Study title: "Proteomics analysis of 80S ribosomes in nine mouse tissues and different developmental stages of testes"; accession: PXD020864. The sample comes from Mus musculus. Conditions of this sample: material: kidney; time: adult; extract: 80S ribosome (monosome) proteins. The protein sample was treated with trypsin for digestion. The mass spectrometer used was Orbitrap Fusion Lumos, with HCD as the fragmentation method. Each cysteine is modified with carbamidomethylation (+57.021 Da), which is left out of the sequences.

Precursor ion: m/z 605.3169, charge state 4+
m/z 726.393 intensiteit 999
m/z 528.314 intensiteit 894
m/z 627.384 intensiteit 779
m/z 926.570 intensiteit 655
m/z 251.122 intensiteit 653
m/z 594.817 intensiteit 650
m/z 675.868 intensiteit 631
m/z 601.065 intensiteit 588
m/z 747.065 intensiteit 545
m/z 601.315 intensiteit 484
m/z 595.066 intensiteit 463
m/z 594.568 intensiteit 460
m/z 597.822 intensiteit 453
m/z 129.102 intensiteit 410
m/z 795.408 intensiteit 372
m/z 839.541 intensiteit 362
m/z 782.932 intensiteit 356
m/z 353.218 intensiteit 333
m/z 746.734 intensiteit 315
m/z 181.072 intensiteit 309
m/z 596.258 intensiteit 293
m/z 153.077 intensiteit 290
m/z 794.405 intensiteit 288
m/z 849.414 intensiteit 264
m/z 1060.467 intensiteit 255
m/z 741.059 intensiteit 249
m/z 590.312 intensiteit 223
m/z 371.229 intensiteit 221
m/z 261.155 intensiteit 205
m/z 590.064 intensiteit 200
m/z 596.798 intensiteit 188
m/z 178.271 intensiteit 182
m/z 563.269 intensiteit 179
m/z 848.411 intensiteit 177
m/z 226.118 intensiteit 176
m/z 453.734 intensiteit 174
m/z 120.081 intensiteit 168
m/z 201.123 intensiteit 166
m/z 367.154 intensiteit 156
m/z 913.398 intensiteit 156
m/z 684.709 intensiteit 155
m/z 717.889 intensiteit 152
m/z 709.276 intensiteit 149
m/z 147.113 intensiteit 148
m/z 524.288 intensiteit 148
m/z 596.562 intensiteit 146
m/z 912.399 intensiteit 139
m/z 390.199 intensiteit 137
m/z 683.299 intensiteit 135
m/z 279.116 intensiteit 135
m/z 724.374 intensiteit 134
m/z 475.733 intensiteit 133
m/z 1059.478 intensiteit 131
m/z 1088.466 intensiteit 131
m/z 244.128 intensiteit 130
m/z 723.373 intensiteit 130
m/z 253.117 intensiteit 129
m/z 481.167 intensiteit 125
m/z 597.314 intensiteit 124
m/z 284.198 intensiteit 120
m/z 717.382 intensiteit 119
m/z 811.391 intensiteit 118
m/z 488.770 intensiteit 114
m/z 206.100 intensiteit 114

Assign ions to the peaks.
147.113 → y1 +K
723.373 → y7
488.770 → y9^2 +PR
524.288 → y10^2 +A
597.822 → y11^2 +F
675.868 → y13^2 +GV
726.393 → y14^2 +T
782.932 → y15^2 +L
684.709 → y19^3
746.734 → y20^3 +W
181.072 → b1 +(carb)-H
367.154 → b2 +W
129.102 → y1-H2O
717.382 → y14-H2O^2
475.733 → b7-NH3^2
153.077 → a1
601.065 → parent-NH3^4
371.229 → internal LTGV
120.081 → imm. F
601.315 → parent-NH3^4 13C
717.889 → y14-H2O^2 13C
747.065 → y20^3 13C

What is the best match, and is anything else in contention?
(carb)-HWMLDKLTGVFAPRPSTGPHK
Chance of being right: 0.85

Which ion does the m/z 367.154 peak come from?
m/z 367.154 is identified as b2, representing the first 2 residues (HW), charge 1+.

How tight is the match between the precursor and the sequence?
The mass error is -1.7 ppm, as the calculated m/z is 605.3179.

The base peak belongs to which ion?
Peak at m/z 726.393, assigned y14^2: the last 14 residues (TGVFAPRPSTGPHK), charge 2+.

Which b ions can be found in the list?
b1 and b2.